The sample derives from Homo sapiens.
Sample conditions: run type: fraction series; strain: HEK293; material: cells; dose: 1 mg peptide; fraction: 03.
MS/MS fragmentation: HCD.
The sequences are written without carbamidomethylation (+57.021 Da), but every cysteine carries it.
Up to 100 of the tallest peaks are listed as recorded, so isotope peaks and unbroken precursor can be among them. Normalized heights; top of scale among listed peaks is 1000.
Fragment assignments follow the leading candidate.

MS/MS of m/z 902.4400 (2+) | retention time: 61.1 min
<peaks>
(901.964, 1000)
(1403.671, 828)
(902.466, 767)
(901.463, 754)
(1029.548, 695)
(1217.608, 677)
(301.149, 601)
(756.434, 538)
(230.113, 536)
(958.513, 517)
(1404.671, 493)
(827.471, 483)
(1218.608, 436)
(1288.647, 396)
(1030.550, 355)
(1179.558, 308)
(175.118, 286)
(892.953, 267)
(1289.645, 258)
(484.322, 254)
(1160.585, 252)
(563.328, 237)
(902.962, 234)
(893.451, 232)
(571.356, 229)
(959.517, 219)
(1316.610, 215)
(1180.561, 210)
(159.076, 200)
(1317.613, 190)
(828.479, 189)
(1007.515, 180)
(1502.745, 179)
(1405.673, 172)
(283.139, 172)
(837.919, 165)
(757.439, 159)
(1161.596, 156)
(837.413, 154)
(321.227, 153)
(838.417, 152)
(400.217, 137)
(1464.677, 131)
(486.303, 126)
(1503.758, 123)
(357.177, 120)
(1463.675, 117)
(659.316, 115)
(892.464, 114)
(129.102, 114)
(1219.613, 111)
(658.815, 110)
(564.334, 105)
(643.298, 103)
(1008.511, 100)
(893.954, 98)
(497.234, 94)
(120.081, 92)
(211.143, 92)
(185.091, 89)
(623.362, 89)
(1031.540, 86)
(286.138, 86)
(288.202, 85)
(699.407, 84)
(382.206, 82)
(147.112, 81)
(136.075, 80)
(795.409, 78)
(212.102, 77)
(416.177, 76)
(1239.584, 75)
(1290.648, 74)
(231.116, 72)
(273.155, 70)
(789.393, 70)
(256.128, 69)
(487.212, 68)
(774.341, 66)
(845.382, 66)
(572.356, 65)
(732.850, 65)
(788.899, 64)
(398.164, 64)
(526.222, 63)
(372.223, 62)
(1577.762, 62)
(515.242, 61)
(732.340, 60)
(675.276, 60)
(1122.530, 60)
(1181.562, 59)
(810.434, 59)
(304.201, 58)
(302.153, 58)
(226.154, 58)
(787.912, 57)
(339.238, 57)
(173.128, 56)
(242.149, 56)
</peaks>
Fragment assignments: 175.118 y1, 288.202 y2, 484.322 y4, 571.356 y5, 699.407 y6, 756.434 y7, 827.471 y8, 958.513 y9, 1029.548 y10, 1160.585 y11, 1217.608 y12, 1288.647 y13, 1403.671 y14, 1502.745 y15, 159.076 b2, 230.113 b3, 301.149 b4, 400.217 b5, 515.242 b6, 643.298 b8, 774.341 b9, 845.382 b10, 212.102 b3-H2O, 283.139 b4-H2O, 382.206 b5-H2O, 497.234 b6-H2O, 273.155 a4, 372.223 a5, 185.091 SP internal, 242.149 AAV internal, 286.138 AVD internal, 357.177 AAVD internal, 231.116 b3 13C, 302.153 b4 13C, 572.356 y5 13C, 757.439 y7 13C, 828.479 y8 13C, 959.517 y9 13C, 1030.550 y10 13C, 1161.596 y11 13C, 1218.608 y12 13C, 1219.613 y12 13C2, 1289.645 y13 13C, 1290.648 y13 13C2, 1404.671 y14 13C, 1405.673 y14 13C2, 1503.758 y15 13C
Interpretation: SAAAVDAGMAMAGQSPVLR picked at isotope +1
Confidence: 90%
Chemical formula: C74H127N23O25S2
Calculated mass: 1801.8815 Da
Protein match: Polypyrimidine tract-binding protein 1 (PTBP1, P26599)
Measured neutral mass: 1802.865 Da (M+1 peak)
Order not shown by the fragments: S1-A2, P16-V17
Another precursor seems to contribute: KPLFHGDSEIDQLFR [z=2] - 226.154 b2, 339.238 b3, 486.303 b4, 563.328 y4, 623.362 b5, 795.409 b7, 1007.515 y8, 1179.558 y10, 1316.610 y11